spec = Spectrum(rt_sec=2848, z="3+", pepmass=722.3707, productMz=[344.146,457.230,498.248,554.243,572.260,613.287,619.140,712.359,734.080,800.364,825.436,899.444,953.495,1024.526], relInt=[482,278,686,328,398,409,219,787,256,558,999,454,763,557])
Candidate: EVDEVLDVLEAQIVDTSYK - confident, 99%
Modified residues: none | Calculated monoisotopic mass: 2164.0787 Da | Explained intensity: 93% | Bond coverage: 10 of 18 | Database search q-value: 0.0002
Peaks accounted for:
y7 825.436
y6 712.359
y8 953.495
y4 498.248
b7 800.364
y9 1024.526
b3 344.146
b8 899.444
y5 613.287
b5 572.260
b5-18 554.243
internal DEVL 457.230

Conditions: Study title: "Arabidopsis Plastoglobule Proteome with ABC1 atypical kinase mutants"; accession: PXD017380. This sample is of Arabidopsis thaliana origin. Sample details: strain: Col-0; time: 2.5 weeks growth; medium: soil, 16 hour photoperiod. The proteins were cleaved with trypsin. MS used: Q Exactive.